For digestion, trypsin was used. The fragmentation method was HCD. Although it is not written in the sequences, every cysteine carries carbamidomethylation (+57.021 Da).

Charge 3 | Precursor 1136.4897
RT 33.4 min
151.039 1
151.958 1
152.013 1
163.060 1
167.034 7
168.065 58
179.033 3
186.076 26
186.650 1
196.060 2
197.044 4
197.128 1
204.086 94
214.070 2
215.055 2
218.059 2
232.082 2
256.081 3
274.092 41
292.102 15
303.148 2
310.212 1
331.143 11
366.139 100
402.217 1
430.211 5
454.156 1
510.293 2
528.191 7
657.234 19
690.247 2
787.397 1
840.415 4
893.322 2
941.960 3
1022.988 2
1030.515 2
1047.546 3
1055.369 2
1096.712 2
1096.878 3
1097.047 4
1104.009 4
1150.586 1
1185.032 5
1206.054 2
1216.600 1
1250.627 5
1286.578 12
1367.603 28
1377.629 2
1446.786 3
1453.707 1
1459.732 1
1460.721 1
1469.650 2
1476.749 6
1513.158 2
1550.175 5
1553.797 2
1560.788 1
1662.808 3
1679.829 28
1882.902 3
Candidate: CGLVPVLAENYNK plus an N-glycan near 1931 Da; its composition is open (prob. 90%)
Measured neutral mass: 3406.447 Da
Peak identities:
151.039 1 "?"
151.958 1 "?"
152.013 1 "?"
163.060 1 "?"
167.034 7 "?"
168.065 58 "HexNAc-2H2O"
179.033 3 "?"
186.076 26 "HexNAc-H2O"
186.650 1 "?"
196.060 2 "?"
197.044 4 "?"
197.128 1 "int(VP)"
204.086 94 "HexNAc"
214.070 2 "?"
215.055 2 "?"
218.059 2 "b2"
232.082 2 "?"
256.081 3 "?"
274.092 41 "?"
292.102 15 "?"
303.148 2 "a3"
310.212 1 "int(LVP)"
331.143 11 "b3"
366.139 100 "HexHexNAc"
402.217 1 "a4"
430.211 5 "b4"
454.156 1 "?"
510.293 2 "int(PVLAE)"
528.191 7 "Hex2HexNAc"
657.234 19 "?"
690.247 2 "?"
787.397 1 "?"
840.415 4 "Y1(2+)"
893.322 2 "?"
941.960 3 "Y2(2+)"
1022.988 2 "Y3(2+)"
1030.515 2 "y9-NH3"
1047.546 3 "y9"
1055.369 2 "?"
1096.712 2 "?"
1096.878 3 "?"
1097.047 4 "?"
1104.009 4 "Y4(2+)"
1150.586 1 "?"
1185.032 5 "Y5(2+)"
1206.054 2 "?"
1216.600 1 "b11"
1250.627 5 "?"
1286.578 12 "?"
1367.603 28 "?"
1377.629 2 "?"
1446.786 3 "?"
1453.707 1 "?"
1459.732 1 "?"
1460.721 1 "?"
1469.650 2 "?"
1476.749 6 "Y0"
1513.158 2 "?"
1550.175 5 "?"
1553.797 2 "?"
1560.788 1 "?"
1662.808 3 "?"
1679.829 28 "Y1"
1882.902 3 "Y2"